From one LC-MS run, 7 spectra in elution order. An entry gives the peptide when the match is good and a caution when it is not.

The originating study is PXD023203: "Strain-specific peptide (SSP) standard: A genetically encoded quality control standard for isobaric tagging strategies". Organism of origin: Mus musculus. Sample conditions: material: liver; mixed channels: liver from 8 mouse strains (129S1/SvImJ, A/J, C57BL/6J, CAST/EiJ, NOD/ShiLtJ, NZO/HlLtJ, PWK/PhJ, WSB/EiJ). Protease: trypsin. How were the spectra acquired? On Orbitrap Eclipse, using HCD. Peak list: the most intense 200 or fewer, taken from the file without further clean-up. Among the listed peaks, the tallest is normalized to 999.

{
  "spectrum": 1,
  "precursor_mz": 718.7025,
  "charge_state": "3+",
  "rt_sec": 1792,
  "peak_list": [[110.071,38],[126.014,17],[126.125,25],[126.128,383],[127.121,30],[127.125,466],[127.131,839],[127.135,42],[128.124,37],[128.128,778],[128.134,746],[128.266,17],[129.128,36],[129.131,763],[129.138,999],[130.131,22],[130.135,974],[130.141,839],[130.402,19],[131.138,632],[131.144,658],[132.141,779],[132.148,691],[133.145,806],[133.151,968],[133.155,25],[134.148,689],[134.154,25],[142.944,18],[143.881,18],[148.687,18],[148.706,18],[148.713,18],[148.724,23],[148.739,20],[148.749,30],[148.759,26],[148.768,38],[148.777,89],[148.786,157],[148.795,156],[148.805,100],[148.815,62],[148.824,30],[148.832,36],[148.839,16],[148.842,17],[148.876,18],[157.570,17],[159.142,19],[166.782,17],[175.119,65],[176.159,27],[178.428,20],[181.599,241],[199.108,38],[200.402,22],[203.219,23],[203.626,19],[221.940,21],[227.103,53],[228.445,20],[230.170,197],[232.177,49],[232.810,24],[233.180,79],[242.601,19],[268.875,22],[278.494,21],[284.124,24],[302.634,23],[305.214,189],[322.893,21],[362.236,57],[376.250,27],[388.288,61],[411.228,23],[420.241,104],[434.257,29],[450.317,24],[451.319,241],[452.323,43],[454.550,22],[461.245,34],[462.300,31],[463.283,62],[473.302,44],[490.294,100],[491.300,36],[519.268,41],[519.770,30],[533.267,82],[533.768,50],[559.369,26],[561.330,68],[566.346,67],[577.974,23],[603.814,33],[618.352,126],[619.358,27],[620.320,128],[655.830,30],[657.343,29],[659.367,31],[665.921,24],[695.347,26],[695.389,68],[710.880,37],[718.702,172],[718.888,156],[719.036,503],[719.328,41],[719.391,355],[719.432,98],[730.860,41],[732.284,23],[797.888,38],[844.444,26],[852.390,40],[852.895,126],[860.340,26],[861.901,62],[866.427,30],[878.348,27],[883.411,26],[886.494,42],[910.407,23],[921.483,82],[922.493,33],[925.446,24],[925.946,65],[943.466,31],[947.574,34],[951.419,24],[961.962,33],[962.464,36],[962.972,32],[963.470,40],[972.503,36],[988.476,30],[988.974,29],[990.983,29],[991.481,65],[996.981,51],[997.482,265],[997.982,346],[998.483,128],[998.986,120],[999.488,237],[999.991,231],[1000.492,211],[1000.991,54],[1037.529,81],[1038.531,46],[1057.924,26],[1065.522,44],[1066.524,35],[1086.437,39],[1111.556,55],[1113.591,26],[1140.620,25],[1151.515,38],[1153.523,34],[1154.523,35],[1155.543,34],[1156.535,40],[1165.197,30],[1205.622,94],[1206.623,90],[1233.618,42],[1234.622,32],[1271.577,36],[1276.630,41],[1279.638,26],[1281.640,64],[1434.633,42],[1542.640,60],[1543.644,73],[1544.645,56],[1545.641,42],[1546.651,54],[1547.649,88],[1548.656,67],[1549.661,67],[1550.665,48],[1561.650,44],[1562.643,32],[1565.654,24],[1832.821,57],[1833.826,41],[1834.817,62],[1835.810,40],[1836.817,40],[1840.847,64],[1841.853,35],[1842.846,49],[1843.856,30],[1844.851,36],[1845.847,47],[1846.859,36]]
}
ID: no confident match

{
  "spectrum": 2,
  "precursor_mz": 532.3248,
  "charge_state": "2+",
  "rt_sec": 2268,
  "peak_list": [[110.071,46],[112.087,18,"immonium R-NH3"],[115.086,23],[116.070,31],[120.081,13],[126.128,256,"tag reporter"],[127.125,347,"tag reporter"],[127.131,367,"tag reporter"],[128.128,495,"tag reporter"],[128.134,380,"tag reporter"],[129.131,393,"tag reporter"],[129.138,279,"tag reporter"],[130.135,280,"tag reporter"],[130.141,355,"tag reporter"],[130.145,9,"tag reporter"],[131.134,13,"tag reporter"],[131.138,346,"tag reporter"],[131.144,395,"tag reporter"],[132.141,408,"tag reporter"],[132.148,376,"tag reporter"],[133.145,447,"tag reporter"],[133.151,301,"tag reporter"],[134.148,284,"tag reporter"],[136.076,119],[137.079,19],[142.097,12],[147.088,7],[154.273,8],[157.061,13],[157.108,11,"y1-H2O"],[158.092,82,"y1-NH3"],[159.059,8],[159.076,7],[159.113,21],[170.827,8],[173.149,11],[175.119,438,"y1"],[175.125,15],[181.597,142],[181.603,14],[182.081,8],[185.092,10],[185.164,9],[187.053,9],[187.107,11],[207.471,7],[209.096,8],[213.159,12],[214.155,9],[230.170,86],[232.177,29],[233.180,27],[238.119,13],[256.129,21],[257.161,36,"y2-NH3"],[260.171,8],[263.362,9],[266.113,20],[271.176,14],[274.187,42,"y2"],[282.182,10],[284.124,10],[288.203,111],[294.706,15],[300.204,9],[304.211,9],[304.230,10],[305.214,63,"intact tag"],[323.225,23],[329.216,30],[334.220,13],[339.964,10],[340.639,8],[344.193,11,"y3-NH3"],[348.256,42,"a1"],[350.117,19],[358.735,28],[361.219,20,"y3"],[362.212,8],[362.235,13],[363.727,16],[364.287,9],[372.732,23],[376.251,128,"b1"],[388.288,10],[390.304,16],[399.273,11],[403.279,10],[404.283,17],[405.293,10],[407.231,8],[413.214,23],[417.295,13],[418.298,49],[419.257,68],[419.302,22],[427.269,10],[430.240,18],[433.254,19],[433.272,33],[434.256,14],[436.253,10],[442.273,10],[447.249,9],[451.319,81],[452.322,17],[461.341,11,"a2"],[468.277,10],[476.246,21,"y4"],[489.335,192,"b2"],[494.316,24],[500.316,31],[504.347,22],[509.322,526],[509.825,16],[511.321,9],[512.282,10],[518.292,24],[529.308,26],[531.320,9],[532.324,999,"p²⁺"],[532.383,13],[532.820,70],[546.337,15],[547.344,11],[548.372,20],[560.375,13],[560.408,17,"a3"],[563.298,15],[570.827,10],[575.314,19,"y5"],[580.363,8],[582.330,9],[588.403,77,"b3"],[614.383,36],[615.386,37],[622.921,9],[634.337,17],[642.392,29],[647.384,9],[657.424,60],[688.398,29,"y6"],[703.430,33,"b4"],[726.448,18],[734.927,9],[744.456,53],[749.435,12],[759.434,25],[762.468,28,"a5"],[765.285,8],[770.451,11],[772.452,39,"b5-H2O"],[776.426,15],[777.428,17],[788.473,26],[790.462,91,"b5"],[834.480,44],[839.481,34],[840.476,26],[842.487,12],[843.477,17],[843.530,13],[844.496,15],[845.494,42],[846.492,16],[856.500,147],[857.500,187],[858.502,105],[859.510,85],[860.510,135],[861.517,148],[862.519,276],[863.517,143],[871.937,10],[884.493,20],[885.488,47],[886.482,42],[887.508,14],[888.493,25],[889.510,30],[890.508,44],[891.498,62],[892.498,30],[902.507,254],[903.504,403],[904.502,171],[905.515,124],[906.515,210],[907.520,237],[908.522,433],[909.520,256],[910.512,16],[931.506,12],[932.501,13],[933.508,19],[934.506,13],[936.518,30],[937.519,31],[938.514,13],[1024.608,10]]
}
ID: [TMTpro]-ALVS[Formyl]SVR
How sure: 85%
Other possibilities: n/a
Monoisotopic mass: 1062.6358 Da
Share of listed intensity explained: 54%
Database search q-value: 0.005

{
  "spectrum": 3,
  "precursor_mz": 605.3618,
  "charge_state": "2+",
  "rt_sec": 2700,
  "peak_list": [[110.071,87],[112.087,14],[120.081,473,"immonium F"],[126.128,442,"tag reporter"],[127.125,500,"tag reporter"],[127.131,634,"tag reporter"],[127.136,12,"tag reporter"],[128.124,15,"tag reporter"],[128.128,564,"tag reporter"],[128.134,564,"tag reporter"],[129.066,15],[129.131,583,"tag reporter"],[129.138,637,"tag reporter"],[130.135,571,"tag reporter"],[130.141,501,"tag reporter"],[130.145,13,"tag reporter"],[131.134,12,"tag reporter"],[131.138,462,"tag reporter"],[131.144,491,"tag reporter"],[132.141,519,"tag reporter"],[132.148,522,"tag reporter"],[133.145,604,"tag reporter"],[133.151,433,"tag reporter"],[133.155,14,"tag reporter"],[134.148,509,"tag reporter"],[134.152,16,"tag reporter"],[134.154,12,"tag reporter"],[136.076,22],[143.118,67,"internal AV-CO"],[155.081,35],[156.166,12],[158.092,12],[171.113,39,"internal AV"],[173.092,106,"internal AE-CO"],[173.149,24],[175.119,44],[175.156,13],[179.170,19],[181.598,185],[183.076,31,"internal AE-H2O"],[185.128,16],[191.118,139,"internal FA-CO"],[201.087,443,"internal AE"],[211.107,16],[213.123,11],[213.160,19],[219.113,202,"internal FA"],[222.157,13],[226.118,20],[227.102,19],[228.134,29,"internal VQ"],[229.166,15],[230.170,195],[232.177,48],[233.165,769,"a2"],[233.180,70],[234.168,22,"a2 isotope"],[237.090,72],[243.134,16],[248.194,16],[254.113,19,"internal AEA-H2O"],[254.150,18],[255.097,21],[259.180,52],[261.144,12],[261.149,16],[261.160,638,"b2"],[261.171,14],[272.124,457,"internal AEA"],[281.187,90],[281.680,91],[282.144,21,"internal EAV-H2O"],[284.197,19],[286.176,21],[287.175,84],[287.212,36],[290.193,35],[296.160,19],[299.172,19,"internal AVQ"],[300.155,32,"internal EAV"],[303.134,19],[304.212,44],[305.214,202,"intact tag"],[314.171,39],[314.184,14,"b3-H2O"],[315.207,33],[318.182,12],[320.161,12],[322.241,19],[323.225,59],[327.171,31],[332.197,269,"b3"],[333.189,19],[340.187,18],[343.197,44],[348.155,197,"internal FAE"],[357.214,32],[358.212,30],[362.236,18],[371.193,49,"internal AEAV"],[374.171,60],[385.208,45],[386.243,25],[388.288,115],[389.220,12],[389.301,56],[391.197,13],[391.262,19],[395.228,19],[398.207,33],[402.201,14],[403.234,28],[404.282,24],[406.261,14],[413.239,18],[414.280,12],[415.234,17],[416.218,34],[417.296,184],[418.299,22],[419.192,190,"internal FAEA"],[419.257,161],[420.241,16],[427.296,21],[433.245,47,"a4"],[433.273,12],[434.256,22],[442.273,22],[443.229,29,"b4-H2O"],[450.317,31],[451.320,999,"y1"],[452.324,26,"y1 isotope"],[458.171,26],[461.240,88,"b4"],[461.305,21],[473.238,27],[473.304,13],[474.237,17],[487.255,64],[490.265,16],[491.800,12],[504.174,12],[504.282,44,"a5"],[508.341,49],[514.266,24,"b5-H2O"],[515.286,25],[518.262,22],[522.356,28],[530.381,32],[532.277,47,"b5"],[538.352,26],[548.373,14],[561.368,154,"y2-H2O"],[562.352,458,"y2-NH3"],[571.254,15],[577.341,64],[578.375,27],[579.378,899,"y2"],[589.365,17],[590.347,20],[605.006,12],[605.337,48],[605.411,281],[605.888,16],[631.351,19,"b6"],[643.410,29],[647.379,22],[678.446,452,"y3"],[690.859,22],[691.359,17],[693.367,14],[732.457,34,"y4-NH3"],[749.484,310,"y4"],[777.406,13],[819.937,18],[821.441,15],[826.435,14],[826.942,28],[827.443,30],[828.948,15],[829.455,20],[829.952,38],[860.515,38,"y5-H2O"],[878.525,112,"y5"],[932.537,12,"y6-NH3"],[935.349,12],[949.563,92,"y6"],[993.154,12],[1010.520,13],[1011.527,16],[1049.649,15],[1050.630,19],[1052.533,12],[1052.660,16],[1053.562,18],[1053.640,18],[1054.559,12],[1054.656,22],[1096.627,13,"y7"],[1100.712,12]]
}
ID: LFAEAVQK[TMTpro]
How sure: 99%
Other possibilities: n/a
Monoisotopic mass: 1208.7090 Da
Share of listed intensity explained: 79%
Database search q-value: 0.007

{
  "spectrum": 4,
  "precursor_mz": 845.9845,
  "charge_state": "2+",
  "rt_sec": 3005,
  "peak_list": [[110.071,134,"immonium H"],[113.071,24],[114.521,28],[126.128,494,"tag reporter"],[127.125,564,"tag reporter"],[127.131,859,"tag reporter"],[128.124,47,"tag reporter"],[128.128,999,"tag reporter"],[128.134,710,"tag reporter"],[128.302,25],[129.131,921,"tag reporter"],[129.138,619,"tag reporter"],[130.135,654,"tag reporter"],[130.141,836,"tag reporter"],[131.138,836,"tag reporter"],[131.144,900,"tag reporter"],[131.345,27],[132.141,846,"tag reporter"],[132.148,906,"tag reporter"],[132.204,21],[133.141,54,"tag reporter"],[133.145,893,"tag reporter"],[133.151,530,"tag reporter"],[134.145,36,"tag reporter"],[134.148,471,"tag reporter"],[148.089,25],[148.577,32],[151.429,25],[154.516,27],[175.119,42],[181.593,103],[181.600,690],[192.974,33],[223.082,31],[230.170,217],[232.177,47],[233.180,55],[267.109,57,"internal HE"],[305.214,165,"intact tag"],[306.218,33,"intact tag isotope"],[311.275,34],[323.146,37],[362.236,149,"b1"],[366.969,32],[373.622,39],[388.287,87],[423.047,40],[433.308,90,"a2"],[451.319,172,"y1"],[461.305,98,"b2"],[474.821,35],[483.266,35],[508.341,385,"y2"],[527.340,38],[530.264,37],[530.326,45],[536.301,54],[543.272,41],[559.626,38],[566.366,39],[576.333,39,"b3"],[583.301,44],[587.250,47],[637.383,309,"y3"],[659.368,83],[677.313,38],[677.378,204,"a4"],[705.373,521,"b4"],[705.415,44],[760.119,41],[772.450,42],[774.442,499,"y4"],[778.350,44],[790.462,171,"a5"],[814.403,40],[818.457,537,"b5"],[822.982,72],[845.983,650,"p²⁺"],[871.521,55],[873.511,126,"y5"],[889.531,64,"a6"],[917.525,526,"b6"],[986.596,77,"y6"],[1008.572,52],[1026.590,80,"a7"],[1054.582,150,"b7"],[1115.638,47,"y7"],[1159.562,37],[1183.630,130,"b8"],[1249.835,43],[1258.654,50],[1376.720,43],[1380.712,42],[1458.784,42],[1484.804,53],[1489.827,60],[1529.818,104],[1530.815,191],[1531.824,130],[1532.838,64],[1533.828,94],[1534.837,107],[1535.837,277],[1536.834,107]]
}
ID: [TMTpro]-GVS[Formyl]EIVHEGK[TMTpro]
How sure: 90%
Other possibilities: n/a
Monoisotopic mass: 1689.9547 Da
Share of listed intensity explained: 81%
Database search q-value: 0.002

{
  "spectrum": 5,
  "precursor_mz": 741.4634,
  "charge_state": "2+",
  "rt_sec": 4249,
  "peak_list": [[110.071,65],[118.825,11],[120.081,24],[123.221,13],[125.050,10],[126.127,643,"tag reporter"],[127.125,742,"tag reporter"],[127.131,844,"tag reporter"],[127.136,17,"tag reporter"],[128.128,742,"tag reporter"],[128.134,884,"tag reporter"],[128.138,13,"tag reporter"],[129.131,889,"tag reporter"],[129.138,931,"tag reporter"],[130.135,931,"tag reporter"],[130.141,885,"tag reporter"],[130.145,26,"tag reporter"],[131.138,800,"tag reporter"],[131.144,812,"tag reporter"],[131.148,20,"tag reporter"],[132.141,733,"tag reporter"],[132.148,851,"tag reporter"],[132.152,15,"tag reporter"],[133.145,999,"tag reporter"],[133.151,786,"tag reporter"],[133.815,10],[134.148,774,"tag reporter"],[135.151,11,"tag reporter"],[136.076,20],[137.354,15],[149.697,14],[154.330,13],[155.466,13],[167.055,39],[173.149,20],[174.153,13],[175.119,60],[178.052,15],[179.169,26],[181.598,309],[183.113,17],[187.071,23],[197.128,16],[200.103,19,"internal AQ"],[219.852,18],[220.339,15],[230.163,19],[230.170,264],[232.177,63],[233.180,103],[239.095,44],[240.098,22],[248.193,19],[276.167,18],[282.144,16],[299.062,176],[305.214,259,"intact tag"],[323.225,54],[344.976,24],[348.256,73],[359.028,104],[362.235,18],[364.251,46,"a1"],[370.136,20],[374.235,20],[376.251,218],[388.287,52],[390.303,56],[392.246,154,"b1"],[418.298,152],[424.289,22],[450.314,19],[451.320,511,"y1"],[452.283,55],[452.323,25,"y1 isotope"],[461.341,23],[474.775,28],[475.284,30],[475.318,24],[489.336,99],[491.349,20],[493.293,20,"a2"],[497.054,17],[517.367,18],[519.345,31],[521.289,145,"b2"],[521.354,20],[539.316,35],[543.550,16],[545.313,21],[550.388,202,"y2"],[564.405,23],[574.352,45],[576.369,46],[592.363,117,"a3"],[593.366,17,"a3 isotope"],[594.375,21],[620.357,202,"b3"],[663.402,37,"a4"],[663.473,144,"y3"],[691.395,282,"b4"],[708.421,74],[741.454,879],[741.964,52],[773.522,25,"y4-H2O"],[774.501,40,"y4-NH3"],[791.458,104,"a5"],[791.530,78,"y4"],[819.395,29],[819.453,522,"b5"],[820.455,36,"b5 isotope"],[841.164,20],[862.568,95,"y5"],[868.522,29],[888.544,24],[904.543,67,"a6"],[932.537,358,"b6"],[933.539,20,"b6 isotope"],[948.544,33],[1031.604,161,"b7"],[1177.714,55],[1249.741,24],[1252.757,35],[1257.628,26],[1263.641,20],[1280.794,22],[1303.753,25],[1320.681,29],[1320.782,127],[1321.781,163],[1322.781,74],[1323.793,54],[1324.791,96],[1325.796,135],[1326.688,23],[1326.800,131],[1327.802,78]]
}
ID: [TMTpro]-ST[Formyl]VAQLVK[TMTpro]
How sure: 80%
Other possibilities: n/a

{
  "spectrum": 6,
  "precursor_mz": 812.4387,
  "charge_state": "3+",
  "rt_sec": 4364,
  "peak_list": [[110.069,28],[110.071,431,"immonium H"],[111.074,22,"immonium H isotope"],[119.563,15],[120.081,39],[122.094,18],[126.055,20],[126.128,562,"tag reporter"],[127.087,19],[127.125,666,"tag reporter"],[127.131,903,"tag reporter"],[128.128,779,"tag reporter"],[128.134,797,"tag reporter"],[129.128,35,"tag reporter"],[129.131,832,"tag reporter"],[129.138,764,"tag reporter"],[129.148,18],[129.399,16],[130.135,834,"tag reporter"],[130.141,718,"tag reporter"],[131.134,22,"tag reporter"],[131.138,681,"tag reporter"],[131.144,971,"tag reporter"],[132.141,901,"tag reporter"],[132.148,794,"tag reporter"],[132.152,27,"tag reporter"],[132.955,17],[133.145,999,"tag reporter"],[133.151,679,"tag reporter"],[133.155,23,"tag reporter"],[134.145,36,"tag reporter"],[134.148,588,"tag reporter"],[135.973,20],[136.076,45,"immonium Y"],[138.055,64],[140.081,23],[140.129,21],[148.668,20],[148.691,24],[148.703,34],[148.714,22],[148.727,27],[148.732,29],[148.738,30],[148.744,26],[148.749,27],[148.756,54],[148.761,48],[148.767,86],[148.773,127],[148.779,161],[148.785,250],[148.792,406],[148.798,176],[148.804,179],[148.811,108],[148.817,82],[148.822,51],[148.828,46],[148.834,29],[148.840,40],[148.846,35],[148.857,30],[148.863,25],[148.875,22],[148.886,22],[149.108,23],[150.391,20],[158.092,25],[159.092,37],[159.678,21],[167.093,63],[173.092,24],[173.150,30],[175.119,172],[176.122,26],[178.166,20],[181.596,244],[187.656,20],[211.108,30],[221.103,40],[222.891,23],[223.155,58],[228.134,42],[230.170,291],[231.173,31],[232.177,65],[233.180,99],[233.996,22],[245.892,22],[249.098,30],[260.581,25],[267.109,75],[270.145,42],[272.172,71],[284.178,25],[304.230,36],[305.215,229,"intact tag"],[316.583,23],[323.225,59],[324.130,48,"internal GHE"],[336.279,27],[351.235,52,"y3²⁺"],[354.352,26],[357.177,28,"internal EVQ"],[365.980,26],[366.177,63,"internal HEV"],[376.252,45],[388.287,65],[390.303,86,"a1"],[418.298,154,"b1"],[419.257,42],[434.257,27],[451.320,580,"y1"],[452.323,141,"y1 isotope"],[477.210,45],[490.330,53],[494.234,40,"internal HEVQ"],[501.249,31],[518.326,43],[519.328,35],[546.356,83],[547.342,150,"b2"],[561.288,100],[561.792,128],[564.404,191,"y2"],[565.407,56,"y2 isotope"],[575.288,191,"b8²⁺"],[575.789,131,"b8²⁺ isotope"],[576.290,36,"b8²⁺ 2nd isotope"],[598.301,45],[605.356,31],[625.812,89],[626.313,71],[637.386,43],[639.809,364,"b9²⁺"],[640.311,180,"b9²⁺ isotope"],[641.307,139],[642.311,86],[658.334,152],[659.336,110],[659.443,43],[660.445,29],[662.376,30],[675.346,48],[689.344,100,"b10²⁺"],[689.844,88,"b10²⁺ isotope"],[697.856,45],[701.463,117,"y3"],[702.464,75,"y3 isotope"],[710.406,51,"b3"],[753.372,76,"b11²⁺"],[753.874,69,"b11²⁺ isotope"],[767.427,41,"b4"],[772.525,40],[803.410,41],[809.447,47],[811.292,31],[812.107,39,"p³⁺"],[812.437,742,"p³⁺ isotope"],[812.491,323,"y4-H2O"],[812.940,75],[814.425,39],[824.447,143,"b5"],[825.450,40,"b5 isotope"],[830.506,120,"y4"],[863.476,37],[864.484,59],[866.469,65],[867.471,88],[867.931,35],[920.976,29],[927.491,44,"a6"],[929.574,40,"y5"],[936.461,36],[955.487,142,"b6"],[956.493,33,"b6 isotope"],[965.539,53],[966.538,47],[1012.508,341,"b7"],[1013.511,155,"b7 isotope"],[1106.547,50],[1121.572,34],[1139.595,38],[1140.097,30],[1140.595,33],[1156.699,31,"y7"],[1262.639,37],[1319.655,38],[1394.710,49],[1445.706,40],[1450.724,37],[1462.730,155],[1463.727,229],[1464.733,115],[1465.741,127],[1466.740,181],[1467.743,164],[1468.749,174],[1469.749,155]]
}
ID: [TMTpro]-LEYGGMGHEVQVEHIK[TMTpro] selected as M+1
How sure: 99%
Other possibilities: n/a
Monoisotopic mass: 2433.2972 Da
Share of listed intensity explained: 69%
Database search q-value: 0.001

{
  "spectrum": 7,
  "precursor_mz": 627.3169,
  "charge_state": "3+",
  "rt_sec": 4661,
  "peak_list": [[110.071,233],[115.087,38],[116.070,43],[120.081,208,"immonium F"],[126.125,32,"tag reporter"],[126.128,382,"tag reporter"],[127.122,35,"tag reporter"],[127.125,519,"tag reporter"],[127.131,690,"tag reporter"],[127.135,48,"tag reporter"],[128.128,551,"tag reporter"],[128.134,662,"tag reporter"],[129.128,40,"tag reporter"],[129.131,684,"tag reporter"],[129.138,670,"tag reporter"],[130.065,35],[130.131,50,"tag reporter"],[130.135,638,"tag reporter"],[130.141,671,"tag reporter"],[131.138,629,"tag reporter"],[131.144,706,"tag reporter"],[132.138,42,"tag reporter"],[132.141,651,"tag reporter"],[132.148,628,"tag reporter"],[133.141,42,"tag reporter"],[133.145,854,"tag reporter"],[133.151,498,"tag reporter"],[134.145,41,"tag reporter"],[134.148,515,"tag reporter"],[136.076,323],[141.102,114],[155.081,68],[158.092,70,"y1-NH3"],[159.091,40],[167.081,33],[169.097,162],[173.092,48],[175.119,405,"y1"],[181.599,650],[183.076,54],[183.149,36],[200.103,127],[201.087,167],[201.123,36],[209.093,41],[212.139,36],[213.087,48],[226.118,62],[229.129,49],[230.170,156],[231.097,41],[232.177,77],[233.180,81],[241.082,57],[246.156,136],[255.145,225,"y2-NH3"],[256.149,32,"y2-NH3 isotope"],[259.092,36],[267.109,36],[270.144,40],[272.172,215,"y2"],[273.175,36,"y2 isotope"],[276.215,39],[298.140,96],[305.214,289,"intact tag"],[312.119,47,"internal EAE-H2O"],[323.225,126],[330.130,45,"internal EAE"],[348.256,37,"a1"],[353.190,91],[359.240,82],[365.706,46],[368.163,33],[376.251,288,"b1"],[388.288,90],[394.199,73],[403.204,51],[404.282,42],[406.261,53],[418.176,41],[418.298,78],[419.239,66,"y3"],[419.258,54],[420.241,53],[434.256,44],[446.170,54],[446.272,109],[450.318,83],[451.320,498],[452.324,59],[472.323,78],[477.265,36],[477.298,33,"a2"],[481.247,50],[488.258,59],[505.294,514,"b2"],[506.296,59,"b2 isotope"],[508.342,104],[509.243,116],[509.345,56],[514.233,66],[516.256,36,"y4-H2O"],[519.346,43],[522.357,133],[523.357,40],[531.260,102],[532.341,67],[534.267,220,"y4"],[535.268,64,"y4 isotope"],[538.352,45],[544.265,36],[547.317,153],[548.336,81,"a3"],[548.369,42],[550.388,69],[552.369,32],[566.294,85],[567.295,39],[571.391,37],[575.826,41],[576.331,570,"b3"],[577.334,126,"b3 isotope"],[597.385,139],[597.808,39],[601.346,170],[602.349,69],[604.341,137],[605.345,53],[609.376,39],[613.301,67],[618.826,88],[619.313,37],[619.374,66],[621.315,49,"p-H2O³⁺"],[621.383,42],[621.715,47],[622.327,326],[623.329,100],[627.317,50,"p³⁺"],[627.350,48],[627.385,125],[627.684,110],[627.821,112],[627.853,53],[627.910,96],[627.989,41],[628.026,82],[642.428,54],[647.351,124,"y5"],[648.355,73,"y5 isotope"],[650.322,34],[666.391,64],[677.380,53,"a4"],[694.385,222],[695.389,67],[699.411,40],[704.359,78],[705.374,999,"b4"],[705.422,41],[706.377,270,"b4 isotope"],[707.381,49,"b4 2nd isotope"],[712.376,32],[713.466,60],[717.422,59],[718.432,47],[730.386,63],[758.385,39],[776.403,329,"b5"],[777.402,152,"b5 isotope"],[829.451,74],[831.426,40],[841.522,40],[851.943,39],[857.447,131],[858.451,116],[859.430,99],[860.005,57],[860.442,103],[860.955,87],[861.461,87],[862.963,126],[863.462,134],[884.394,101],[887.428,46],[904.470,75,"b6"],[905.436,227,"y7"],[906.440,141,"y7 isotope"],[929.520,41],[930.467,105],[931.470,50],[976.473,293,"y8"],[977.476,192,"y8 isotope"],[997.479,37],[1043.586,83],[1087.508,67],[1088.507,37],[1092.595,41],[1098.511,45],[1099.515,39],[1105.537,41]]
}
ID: [TMTpro]-AEAEAQAEELS[Formyl]FPR
How sure: 90%
Other possibilities: n/a
Monoisotopic mass: 1878.9284 Da
Share of listed intensity explained: 60%
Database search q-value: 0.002